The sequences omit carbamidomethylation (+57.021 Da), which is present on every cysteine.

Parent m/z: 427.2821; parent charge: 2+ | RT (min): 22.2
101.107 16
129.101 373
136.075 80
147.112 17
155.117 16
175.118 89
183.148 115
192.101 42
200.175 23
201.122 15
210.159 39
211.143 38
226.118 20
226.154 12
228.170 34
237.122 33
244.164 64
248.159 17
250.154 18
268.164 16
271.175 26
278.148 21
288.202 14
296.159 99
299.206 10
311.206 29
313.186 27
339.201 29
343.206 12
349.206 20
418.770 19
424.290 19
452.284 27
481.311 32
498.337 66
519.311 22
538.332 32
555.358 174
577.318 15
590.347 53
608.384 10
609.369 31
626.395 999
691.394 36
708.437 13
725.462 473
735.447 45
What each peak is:
a1	101.11
y1	175.12
a2	200.18
b2-H2O	210.16
b2-NH3	211.14
AGP internal	226.12
b2	228.17
GPL internal	268.16
y2-NH3	271.18
y2	288.20
b3	299.21
b4-NH3	339.20
precursor-NH3 2+	418.77
y4-NH3	481.31
y4	498.34
y5-NH3	538.33
y5	555.36
y6-NH3	609.37
y6	626.40
y7-NH3	708.44
y7	725.46
Call: KVAGPLLR [99%]
Modifications: none
Elemental formula: C39H72N12O9
Mass error: -5.7 ppm
Matched intensity: 64%
Bonds covered: 6 of 7
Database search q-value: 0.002
Peptide ends: one end was not made by the enzyme
Residues the ladder does not order: P5-L6

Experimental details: Cleavage enzyme: trypsin. Instrument: Orbitrap Fusion Lumos, HCD.